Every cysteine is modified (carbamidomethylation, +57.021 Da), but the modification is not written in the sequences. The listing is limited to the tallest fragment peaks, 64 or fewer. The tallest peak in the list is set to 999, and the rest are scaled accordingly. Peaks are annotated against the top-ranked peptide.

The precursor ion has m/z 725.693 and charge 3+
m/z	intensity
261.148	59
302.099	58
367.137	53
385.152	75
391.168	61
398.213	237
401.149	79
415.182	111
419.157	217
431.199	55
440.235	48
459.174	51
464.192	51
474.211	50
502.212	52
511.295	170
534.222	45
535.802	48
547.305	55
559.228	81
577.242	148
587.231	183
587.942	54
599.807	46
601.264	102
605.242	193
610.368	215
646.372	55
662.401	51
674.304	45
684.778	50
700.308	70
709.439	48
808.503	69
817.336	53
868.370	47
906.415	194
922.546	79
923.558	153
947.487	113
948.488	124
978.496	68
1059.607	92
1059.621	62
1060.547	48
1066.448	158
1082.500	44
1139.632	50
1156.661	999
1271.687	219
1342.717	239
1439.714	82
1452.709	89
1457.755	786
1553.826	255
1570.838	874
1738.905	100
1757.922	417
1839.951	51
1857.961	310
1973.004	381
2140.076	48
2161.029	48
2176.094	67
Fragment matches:
m/z 398.213: y3 +HNK
m/z 511.295: y4 +L
m/z 610.368: y5 +V
m/z 709.439: y6 +V
m/z 808.503: y7 +V
m/z 922.546: y8 +N
m/z 1059.607: y9 +H
m/z 1156.661: y10 +P
m/z 1271.687: y11 +D
m/z 1342.717: y12 +A
m/z 1457.755: y13 +N(deam)
m/z 1570.838: y14 +L
m/z 1857.961: y16 +TW
m/z 1973.004: y17 +D
m/z 419.157: b4
m/z 605.242: b5 +W
m/z 1139.632: y10-NH3
m/z 1553.826: y14-NH3
m/z 1738.905: y15-H2O
m/z 1839.951: y16-H2O
m/z 978.496: y17-NH3(2+)
m/z 401.149: b4-H2O
m/z 587.231: b5-H2O
m/z 700.308: b6-H2O
m/z 391.168: a4
m/z 577.242: a5
m/z 302.099: N(deam)AD internal
m/z 415.182: LN(deam)AD internal
m/z 464.192: DPHN internal
m/z 646.372: PHNVVV internal
Proposed peptide: AMDTWLN(deam)ADPHNVVVLHNK
Estimated probability: 99%
Modifications: deamidation on N7
Elemental formula: C96H147N27O29S
Monoisotopic mass: 2174.0579 Da
Explained intensity: 70%
From protein: Tensin-1 (TNS1, Q9HBL0)
Position in protein: 221-239

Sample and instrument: The sample analysed here came from Homo sapiens. Peptides were produced with trypsin as the protease. The measurements were made on timsTOF Pro. Peaks come from MaxQuant's processed lists, in which most multiply charged fragments are given as 1+.